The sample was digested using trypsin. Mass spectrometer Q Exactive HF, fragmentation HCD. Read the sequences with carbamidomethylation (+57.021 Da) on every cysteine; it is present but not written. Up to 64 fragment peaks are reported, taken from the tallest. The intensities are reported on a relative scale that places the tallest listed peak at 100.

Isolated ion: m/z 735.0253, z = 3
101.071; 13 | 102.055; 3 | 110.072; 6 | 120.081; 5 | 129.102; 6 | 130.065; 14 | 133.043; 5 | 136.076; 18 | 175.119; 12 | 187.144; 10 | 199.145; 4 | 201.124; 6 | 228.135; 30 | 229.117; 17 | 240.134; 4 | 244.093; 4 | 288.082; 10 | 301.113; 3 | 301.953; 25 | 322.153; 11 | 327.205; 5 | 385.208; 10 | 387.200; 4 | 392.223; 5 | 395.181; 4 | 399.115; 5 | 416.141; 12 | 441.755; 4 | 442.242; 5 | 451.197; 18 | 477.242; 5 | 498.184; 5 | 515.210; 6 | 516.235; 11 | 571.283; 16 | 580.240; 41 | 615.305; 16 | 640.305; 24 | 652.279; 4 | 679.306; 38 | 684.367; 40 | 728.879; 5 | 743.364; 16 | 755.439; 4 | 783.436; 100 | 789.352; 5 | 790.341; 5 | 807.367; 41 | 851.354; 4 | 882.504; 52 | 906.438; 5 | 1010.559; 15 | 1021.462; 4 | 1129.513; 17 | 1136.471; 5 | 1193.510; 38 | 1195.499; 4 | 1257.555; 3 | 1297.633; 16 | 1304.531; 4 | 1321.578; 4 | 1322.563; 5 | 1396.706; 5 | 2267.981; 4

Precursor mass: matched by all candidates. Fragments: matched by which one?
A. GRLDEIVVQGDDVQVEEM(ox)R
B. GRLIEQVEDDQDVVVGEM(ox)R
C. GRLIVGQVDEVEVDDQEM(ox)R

The answer is A, GRLDEIVVQGDDVQVEEM(ox)R. Count of matched b and y ions: 20 for A, 3 for B and 4 for C.

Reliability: 99%
Fragment annotation:
- b(7), 783.436
- b(8), 882.504
- y(6), 807.367
- y(4), 580.240
- b(6), 684.367
- y(10), 1193.510
- y(5), 679.306
- int. VQ, 228.135
- y(3), 451.197
- int. LD, 229.117
- y(10)-CH4SO, 1129.513
- y(6)-CH4SO, 743.364
- y(5)-CH4SO, 615.305
- b(5), 571.283
- b(12), 1297.633
- b(9), 1010.559
- immonium Q, 101.071
- y(1), 175.119
- int. QGDD, 416.141
- y(2), 322.153
- int. GDD, 288.082
- int. LD-CO, 201.124
- b(4), 442.242
- y(6)-NH3, 790.341
- b(13), 1396.706
- y(7), 906.438
- b(7)^2, 392.223
- y(6)-H2O, 789.352
- int. VVQ, 327.205
- int. VV, 199.145
- y(11)-NH3, 1304.531
- y(8), 1021.462
- y(11), 1321.578
- y(6)-H2O^2, 395.181
- a(7), 755.439
- y(11)-H2O^2, 652.279
- y(3)-CH4SO, 387.200
- b(8)^2, 441.755
- immonium E, 102.055
- int. QGD, 301.113